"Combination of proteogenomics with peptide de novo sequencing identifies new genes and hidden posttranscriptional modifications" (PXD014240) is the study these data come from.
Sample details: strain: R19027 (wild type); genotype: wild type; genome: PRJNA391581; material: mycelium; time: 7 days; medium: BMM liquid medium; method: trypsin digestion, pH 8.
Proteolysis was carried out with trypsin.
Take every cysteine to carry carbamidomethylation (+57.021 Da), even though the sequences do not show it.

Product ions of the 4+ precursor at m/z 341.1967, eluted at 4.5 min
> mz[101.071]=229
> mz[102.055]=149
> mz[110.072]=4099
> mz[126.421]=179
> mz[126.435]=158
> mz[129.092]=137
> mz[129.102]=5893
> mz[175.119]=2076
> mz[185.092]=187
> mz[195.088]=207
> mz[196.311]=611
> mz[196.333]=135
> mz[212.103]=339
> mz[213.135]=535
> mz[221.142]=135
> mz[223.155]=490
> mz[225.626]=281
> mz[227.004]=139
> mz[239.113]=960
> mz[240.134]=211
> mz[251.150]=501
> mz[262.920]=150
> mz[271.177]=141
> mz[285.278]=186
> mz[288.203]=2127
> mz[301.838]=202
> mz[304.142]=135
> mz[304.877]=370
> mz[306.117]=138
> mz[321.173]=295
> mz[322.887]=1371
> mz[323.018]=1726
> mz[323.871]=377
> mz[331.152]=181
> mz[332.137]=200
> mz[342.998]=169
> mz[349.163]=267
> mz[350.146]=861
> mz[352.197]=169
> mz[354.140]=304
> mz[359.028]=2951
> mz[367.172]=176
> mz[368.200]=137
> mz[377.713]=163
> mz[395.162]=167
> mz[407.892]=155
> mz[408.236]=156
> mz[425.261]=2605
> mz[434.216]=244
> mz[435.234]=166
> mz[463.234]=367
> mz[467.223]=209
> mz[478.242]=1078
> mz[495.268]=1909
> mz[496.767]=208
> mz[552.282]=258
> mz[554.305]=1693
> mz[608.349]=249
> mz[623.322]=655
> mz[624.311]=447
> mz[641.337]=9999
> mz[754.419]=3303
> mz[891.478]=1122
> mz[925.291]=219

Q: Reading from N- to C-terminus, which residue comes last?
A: It is arginine (R).

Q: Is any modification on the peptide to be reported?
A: Nope.

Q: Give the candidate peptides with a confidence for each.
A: LKQTHISEHIR (99%)

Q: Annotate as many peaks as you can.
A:
101.071: Imm-Q
102.055: Imm-E
110.072: Imm-H
175.119: y1
213.135: y3++
223.155: internal HI-CO
239.113: internal TH
251.150: internal HI
271.177: y2-NH3
288.203: y2
321.173: y5++
349.163: internal QTH-H2O
352.197: internal THI
354.140: internal SEH
367.172: internal QTH
377.713: y6++
408.236: y3-NH3
425.261: y3
467.223: internal HISE
495.268: internal KQTH
496.767: y8++
552.282: y9-NH3++
554.305: y4
608.349: b5
623.322: y5-H2O
624.311: y5-NH3
641.337: y5
754.419: y6
891.478: y7

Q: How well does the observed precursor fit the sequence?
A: The theoretical m/z is 341.1967, which gives an error of +0.1 ppm.

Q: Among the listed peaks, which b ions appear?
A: b5.

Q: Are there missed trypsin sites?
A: No cut occurred after K2, so the count is 1.

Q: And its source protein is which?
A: HECT-type E3 ubiquitin transferase (SMACR_06263, A0A8S8ZDN5), residues 1850 to 1860.